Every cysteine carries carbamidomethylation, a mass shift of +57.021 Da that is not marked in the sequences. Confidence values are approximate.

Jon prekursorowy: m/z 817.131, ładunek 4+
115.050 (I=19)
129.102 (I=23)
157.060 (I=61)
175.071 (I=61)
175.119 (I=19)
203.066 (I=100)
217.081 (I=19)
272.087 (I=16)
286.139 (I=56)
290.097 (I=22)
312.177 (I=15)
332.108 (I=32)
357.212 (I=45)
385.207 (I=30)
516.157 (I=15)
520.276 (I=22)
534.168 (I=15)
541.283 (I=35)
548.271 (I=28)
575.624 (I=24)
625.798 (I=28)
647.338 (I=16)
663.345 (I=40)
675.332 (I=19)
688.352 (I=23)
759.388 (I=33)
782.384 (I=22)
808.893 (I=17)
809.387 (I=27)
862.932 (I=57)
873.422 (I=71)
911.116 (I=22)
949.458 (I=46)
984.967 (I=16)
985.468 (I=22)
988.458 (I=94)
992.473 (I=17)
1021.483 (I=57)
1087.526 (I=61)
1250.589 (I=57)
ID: SDSEDICLFTKDEPNSTPEKTEQFYRK selected as M+1 (prob. 0.90)
Modifications: only the fixed ones
Elemental formula: C140H214N36O52S
Calculated monoisotopic mass: 3263.4929 Da
Share of listed intensity explained: 54%
Source protein: Ribosomal L1 domain-containing protein 1 (RSL1D1, O76021)
Residues: 90-116
Explained peaks:
ion	m/z
y1-H2O	129.102
a2	175.071
b2	203.066
int. SE	217.081
b3-H2O	272.087
int. STP	286.139
b3	290.097
int. DSE	332.108
b5-H2O	516.157
b5	534.168
y14+++	575.624
y10++	663.345
y19+++	782.384
y14++	862.932
y21+++	873.422
y22+++	911.116
y23+++	949.458
y16++	984.967
y16++ isotope	985.468
y24+++	992.473
y25+++	1021.483

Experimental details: Species of origin: Homo sapiens. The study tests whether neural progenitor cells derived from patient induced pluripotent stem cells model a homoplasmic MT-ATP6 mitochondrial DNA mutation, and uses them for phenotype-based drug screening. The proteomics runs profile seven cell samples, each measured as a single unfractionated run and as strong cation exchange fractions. Recorded for this sample: method: strong cation exchange fractionation; extract: strong cation exchange peptide fraction; fraction: SCX fraction 5. Enzyme: trypsin. Fragment ions were generated by HCD.